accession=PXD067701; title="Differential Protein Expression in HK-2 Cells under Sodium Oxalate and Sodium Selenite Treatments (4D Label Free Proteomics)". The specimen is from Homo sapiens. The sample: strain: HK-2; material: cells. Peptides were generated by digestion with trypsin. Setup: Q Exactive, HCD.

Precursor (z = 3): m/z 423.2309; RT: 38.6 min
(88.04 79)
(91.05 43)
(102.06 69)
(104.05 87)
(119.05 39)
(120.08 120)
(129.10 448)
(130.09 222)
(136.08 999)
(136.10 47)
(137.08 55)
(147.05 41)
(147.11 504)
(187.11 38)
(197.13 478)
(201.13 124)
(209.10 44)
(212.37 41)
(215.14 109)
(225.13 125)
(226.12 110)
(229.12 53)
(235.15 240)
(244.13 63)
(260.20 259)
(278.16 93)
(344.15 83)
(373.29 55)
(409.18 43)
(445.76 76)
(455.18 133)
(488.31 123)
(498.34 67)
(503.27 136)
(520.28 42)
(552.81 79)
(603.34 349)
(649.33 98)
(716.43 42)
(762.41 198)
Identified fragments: 147.11 is y1, 278.16 is y2, 520.28 is y4, 649.33 is y5, 762.41 is y6, 445.76 is y7++, 503.27 is y8++, 552.81 is y9++, 129.10 is y1-H2O, 130.09 is y1-NH3, 235.15 is a2, 244.13 is internal DK, 88.04 is D immonium, 102.06 is E immonium, 104.05 is M immonium, 136.08 is Y immonium, 137.08 is Y immonium isotope
Top candidate: YVDKLEELMK
Confidence: 99%
Chemical formula: C57H94N12O18S
Calculated monoisotopic mass: 1266.6530 Da
Precursor error: +14.1 ppm
Backbone bonds with an ion: 8 of 9
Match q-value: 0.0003
Protein match: Heat shock protein 105 kDa (HSPH1, Q92598)
Precursor neutral mass: 1266.671 Da
Specificity: one end was not made by the enzyme
Order taken from the database: E7-L8